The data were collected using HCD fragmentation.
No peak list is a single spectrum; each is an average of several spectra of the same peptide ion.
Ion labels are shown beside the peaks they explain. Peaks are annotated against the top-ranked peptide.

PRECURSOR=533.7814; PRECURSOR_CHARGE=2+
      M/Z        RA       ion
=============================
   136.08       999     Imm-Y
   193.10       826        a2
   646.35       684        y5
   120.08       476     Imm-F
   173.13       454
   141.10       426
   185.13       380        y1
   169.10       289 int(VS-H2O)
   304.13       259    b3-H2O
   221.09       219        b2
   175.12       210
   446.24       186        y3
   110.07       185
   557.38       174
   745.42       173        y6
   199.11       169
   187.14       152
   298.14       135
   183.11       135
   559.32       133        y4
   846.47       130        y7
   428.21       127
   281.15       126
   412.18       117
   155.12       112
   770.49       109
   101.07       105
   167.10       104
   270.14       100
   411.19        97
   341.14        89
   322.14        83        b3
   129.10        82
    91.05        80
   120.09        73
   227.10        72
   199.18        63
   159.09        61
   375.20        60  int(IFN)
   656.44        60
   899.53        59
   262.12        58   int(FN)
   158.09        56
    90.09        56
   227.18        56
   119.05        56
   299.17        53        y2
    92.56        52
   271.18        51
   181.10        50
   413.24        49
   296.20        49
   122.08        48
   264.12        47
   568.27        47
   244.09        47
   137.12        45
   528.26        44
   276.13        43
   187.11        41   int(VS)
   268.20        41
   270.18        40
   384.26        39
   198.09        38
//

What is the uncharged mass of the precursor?
It comes to 1065.548 Da, via (m/z − 1.00728) × 2.

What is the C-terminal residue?
R = arginine.

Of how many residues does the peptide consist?
Residues: 9.

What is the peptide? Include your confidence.
GYTVSIFNR[+10.0083]
Estimated confidence: 0.99

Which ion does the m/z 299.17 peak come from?
The m/z 299.17 peak is y2, meaning the last 2 residues (NR), charge 1+.

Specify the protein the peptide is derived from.
6-phosphogluconate dehydrogenase, decarboxylating (gnd, P00350), residues 26 to 34.

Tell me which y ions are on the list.
y1, y2, y3, y4, y5, y6 and y7.